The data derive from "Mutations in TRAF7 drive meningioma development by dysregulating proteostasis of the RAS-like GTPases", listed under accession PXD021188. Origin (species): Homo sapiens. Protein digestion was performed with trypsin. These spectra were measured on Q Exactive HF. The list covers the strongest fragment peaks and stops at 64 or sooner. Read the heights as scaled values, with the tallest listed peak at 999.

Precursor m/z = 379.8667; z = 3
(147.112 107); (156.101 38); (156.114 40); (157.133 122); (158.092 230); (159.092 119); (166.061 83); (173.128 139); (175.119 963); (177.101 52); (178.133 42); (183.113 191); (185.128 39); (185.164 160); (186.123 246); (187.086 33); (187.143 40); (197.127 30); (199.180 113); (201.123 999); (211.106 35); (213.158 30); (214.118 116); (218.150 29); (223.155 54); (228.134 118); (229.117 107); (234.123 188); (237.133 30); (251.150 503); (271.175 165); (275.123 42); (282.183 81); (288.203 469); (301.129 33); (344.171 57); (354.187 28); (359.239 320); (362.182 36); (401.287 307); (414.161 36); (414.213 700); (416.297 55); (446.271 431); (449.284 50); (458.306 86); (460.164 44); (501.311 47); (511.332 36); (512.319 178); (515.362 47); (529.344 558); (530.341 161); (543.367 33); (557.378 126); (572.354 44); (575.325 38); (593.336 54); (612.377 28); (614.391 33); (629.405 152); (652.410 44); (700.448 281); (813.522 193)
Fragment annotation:
| m/z | ion |
|---|---|
| 175.119 | y1 |
| 288.203 | y2 |
| 359.239 | y3 |
| 446.271 | y4 |
| 593.336 | y5 |
| 251.150 | b2 |
| 414.213 | b3 |
| 158.092 | y1-NH3 |
| 271.175 | y2-NH3 |
| 575.325 | y5-H2O |
| 223.155 | a2 |
Plausible peptides:
  LHYMFSALR [0.99]
Modified residues: none
Error: -1.6 ppm
From protein: WASH complex subunit 4 (WASHC4, Q2M389)
Residues the ladder does not order: L1-H2